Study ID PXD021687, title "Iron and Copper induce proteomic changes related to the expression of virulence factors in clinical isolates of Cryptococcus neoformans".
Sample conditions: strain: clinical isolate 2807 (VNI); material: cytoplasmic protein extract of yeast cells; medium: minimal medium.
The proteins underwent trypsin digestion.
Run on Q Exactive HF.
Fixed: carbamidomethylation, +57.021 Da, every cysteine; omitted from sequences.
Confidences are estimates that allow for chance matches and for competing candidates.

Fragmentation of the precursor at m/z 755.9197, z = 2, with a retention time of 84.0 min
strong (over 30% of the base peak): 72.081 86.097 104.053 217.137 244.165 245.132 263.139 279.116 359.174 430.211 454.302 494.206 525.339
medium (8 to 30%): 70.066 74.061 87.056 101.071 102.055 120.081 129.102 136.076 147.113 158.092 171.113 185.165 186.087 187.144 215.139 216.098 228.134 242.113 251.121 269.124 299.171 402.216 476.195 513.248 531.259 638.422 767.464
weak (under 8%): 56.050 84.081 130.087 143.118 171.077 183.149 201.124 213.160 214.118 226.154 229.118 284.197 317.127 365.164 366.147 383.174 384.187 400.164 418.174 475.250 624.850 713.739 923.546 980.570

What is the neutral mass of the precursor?
With 1.00728 as the proton mass, (m/z − 1.00728) × 2 = 1509.825 Da.

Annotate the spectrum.
147.113 [y1], 244.165 [y2], 454.302 [y4], 525.339 [y5], 638.422 [y6], 767.464 [y7], 980.570 [y10], 245.132 [b2], 359.174 [b3], 430.211 [b4], 531.259 [b5], 129.102 [y1-H2O], 130.087 [y1-NH3], 226.154 [y2-H2O], 624.850 [y13-H2O++], 513.248 [b5-H2O], 217.137 [a2], 402.216 [a4], 158.092 [int. NA-CO], 186.087 [int. NA], 201.124 [int. VE-CO], 214.118 [int. GGV], 216.098 [int. TGG], 228.134 [int. LN], 229.118 [int. VE], 299.171 [int. LNA], 70.066 [immonium P], 72.081 [immonium V], 74.061 [immonium T], 84.081 [immonium K-NH3], 86.097 [immonium L/I], 87.056 [immonium N], 102.055 [immonium E], 104.053 [immonium M]

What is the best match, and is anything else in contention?
MLNATGGVEIAPIPK (confidence 99%)

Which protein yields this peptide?
Solute carrier family 25 (Mitochondrial phosphate transporter), member 3 (CNAG_06377, J9W358), residues 356 to 370.

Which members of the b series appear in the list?
b2, b3, b4 and b5.

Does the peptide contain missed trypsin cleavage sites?
Count: 0.

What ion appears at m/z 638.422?
What appears at m/z 638.422 is y6, namely the last 6 residues (IAPIPK), charge 1+.